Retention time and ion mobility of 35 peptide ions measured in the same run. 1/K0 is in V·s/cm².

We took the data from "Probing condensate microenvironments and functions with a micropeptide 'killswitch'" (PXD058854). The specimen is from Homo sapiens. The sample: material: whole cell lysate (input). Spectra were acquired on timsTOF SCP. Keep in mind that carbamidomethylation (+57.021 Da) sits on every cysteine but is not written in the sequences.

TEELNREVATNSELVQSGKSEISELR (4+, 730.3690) RT 36.2 min; 1/K0 = 0.942
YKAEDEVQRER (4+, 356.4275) RT 11.4 min; 1/K0 = 0.702
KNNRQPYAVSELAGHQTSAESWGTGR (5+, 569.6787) RT 26.7 min; 1/K0 = 0.856
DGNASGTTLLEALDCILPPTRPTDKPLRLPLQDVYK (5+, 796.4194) RT 61.1 min; 1/K0 = 0.968
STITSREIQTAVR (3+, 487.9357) RT 21.8 min; 1/K0 = 0.807
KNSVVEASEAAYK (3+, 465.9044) RT 16.9 min; 1/K0 = 0.785
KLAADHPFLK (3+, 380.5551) RT 19.5 min; 1/K0 = 0.719
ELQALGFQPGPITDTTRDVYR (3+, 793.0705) RT 42.5 min; 1/K0 = 0.953
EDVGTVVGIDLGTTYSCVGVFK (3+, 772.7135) RT 53.6 min; 1/K0 = 0.969
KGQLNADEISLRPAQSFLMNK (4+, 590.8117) RT 40.7 min; 1/K0 = 0.858
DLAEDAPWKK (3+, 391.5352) RT 26.1 min; 1/K0 = 0.700
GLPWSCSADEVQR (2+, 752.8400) RT 31.8 min; 1/K0 = 0.976
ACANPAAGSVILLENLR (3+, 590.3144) RT 49.7 min; 1/K0 = 0.932
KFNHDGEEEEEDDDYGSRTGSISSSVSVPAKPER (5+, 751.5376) RT 23.2 min; 1/K0 = 0.982
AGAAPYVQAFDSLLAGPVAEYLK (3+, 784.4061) RT 63.4 min; 1/K0 = 1.059
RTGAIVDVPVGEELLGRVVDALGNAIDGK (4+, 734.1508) RT 63.3 min; 1/K0 = 1.006
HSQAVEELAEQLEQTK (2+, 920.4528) RT 38.0 min; 1/K0 = 1.150
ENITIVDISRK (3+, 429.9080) RT 29.4 min; 1/K0 = 0.730
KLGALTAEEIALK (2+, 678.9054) RT 34.5 min; 1/K0 = 1.010
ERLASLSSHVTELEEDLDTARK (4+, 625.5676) RT 39.8 min; 1/K0 = 0.887
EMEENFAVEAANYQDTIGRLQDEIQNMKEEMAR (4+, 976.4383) RT 60.4 min; 1/K0 = 1.054
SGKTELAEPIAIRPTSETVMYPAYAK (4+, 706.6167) RT 38.9 min; 1/K0 = 0.990
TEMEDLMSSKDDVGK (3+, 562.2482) RT 27.1 min; 1/K0 = 0.845
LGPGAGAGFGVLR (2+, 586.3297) RT 37.6 min; 1/K0 = 0.901
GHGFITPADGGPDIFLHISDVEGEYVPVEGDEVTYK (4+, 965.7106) RT 54.4 min; 1/K0 = 1.005
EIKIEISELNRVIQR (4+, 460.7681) RT 42.0 min; 1/K0 = 0.779
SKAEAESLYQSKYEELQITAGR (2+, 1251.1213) RT 31.9 min; 1/K0 = 1.320
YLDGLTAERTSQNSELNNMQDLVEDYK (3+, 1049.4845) RT 45.4 min; 1/K0 = 1.069
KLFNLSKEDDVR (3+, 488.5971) RT 23.5 min; 1/K0 = 0.785
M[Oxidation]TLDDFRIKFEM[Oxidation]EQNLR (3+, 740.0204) RT 38.7 min; 1/K0 = 0.933
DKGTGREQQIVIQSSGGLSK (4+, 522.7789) RT 22.0 min; 1/K0 = 0.807
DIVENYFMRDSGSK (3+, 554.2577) RT 35.8 min; 1/K0 = 0.799
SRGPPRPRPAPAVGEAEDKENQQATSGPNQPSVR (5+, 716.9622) RT 16.6 min; 1/K0 = 0.939
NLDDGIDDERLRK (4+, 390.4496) RT 19.8 min; 1/K0 = 0.683
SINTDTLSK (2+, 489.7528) RT 16.5 min; 1/K0 = 0.804